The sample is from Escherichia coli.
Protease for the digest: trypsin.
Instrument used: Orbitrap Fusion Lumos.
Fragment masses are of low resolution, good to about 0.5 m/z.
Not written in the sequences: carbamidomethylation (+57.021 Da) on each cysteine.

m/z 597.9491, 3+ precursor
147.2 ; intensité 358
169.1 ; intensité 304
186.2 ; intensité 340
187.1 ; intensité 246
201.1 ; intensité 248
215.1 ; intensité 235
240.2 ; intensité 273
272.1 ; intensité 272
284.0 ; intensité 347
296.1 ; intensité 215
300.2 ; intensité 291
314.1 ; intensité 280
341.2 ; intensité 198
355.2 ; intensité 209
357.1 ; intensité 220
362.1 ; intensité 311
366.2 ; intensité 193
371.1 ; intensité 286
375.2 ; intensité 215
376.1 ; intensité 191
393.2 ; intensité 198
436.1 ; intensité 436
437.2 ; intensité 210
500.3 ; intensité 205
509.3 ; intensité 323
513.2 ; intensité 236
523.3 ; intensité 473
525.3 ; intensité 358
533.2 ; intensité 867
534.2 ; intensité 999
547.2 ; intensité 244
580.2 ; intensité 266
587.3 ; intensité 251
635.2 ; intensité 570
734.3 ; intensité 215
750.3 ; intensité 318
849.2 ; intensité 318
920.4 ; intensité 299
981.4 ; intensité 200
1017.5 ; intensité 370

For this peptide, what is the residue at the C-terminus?
That is lysine (K).

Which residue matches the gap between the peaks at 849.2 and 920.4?
Observed difference: 71.2. Matching residue: alanine (A). Residue mass: 71.0.

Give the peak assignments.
[(147.2, "y1"), (436.1, "y3"), (635.2, "y5"), (734.3, "y6"), (849.2, "y7"), (920.4, "y8"), (1017.5, "y9"), (509.3, "y9++"), (314.1, "b4"), (525.3, "b6"), (547.2, "y4-NH3"), (500.3, "y9-H2O++"), (296.1, "b4-H2O"), (393.2, "b5-H2O"), (215.1, "a3")]

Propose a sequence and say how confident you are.
GGKAPNYSPADVAQCEK (confident, 99%)

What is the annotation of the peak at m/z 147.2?
The identity of the m/z 147.2 peak is y1: the last residue (K), charge 1+.